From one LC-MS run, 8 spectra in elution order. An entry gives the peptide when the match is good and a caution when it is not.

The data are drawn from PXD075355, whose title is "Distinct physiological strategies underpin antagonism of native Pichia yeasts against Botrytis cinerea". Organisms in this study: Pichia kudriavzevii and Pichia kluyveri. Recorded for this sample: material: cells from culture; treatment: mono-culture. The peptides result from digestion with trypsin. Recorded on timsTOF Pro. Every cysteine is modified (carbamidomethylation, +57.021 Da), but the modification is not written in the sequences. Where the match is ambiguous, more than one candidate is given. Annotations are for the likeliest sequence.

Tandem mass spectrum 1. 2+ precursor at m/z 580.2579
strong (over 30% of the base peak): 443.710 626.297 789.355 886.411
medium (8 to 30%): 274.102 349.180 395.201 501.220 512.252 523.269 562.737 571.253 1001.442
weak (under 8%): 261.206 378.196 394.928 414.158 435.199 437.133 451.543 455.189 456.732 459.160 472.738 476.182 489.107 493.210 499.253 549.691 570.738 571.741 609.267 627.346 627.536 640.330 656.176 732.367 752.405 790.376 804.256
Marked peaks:
349.180,y3 +SSR
512.252,y4 +Y
626.297,y5 +N
789.355,y6 +Y
886.411,y7 +P
443.710,y7^2+
1001.442,y8 +D
501.220,y8^2+
274.102,b3 +TGD
609.267,y5-NH3
435.199,y7-NH3^2+
571.253,parent-H2O^2+
571.741,parent-NH3^2+
Top hit: TGDPYNYSSR
Certainty: high
Modifications: none | Monoisotopic mass: 1158.4942 Da | Measured neutral mass: 1158.501 Da

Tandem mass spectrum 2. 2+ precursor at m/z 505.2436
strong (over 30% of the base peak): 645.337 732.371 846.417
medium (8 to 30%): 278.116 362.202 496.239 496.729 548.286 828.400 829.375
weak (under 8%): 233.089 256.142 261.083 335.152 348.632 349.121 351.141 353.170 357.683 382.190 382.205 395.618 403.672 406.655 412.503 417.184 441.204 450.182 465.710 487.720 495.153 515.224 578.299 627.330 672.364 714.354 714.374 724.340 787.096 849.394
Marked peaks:
362.202,y4
548.286,y5 +W
645.337,y6 +P
732.371,y7 +S
846.417,y8 +N
278.116,b2 +YN
627.330,y6-H2O
714.354,y7-H2O
357.683,y7-H2O^2+
828.400,y8-H2O
496.239,parent-H2O^2+
496.729,parent-NH3^2+
Top hit: YNSPWGSAK
Certainty: high
Modifications: none | Monoisotopic mass: 1008.4665 Da | Measured neutral mass: 1008.473 Da

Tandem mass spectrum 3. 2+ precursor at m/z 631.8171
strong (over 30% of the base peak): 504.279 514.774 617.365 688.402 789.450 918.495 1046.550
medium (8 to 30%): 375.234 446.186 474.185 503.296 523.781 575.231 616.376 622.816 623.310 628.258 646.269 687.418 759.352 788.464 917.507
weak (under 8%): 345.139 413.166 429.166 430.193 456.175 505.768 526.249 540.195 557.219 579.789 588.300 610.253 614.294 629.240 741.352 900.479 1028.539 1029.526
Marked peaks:
375.234,y3 +SIR
504.279,y4 +Q[Deamidated]
617.365,y5 +I
688.402,y6 +A
789.450,y7 +T
918.495,y8 +E
1046.550,y9 +Q
523.781,y9^2+
588.300,y10^2+ +E
345.139,b3 +SEQ
474.185,b4 +E
575.231,b5 +T
646.269,b6 +A
759.352,b7 +I
900.479,y8-H2O
1028.539,y9-H2O
1029.526,y9-NH3
514.774,y9-H2O^2+
579.789,y10-NH3^2+
456.175,b4-H2O
557.219,b5-H2O
628.258,b6-H2O
629.240,b6-NH3
741.352,b7-H2O
446.186,a4
622.816,parent-H2O^2+
623.310,parent-NH3^2+
430.193,internal QETA
Top hit: SEQETAIQ[Deamidated]SIR
Certainty: high
Modifications: deamidation on Q8 | Monoisotopic mass: 1261.6150 Da | Measured neutral mass: 1261.620 Da

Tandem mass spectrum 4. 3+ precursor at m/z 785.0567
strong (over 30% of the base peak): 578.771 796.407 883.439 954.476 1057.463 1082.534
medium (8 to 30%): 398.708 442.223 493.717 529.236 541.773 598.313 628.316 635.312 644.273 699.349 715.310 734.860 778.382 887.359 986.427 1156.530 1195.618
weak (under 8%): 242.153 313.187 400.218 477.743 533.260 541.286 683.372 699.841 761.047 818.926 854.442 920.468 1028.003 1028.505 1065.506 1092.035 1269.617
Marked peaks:
1156.530,y10
578.771,y10^2+
1269.617,y11 +L
635.312,y11^2+
699.349,y12^2+ +Q
954.476,b8
477.743,b8^2+
1082.534,b9 +Q
541.773,b9^2+
1195.618,b10 +L
598.313,b10^2+
1065.506,b9-NH3
533.260,b9-NH3^2+
778.382,parent-H2O^3+
Top hit: GVYRYDISQLPSNNPIEDDR at M+2
Certainty: low
Measured neutral mass: 2352.148 Da (M+2 peak)

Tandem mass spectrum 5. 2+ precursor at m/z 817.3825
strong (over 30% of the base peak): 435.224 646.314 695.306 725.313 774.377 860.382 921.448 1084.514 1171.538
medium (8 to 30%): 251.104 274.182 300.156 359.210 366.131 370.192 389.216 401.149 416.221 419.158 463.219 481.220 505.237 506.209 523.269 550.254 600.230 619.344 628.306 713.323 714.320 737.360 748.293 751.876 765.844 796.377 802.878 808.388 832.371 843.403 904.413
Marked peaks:
274.182,y2 +VR
389.216,y3 +D
646.314,y5 +QE
774.377,y6 +Q
921.448,y7 +F
1084.514,y8 +Y
1171.538,y9 +S
725.313,y11^2+ +DY
300.156,b3 +LAD
463.219,b4 +Y
550.254,b5 +S
713.323,b6 +Y
860.382,b7 +F
628.306,y5-H2O
904.413,y7-NH3
695.306,b6-H2O
435.224,a4
808.388,parent-H2O^2+
251.104,internal YS
366.131,internal DYS
Top hit: LADYSYFQQEDVR
Certainty: high
Modifications: none | Monoisotopic mass: 1632.7420 Da | Measured neutral mass: 1632.750 Da

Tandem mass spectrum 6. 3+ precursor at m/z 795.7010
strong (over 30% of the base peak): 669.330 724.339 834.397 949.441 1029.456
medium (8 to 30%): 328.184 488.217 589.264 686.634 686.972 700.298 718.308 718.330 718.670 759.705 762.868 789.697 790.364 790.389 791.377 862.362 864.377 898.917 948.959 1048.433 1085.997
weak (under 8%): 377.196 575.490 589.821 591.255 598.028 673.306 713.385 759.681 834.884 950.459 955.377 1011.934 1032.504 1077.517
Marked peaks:
1032.504,y11
669.330,y14^2+ +PHA
834.397,y17^2+ +SGW
898.917,y18^2+ +E
949.441,y19^2+ +T
1029.456,y20^2+ +C
686.634,y20^3+
1085.997,y21^2+ +L
724.339,y21^3+
328.184,b3 +DVL
488.217,b4 +C
589.264,b5 +T
718.308,b6 +E
862.362,b8 +SG
1048.433,b9 +W
700.298,b6-H2O
789.697,parent-H2O^3+
686.972,y20^3+ M+1
Top hit: DVLCTESGWPHAGDNN[Deamidated]GVAVASK
Certainty: medium
Lower-ranked matches: DVLCTESGWPHAGDN[Deamidated]NGVAVASK [very low]
Localization is not certain.
Measured neutral mass: 2384.081 Da

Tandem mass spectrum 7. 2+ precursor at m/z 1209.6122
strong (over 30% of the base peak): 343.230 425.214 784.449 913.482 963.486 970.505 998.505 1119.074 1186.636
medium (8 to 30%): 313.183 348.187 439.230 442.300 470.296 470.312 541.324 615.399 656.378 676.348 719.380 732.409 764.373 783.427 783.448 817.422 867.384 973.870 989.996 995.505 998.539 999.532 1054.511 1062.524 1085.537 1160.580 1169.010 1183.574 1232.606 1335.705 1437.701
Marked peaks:
719.380,y7
913.482,y9 +PP
970.505,y10 +G
1085.537,y11 +D
1232.606,y12 +F
470.296,b5
541.324,b6 +A
783.427,b8 +NQ
1186.636,b11 +QFQ
425.214,internal PQAGA
Top hit: IGSIVANQQFQFDGPPPQAGAIY
Certainty: fairly high
Modifications: none | Monoisotopic mass: 2417.2016 Da | Measured neutral mass: 2417.210 Da

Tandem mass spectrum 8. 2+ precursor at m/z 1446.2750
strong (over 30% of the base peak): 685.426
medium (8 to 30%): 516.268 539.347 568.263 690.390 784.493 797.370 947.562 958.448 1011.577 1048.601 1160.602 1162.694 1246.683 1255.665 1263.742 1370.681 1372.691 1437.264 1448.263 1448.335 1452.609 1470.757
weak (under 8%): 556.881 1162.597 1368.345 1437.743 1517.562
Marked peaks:
685.426,y6
784.493,y7 +V
947.562,y8 +Y
1048.601,y9 +T
516.268,b5
958.448,b11
1255.665,b14 +ALL
1370.681,b15 +D
1437.264,parent-H2O^2+
1437.743,parent-NH3^2+
Top hit: TEATLGN[Deamidated]GAAAALLDTGTTLTYVPTNLLK
Certainty: medium
Measured neutral mass: 2890.535 Da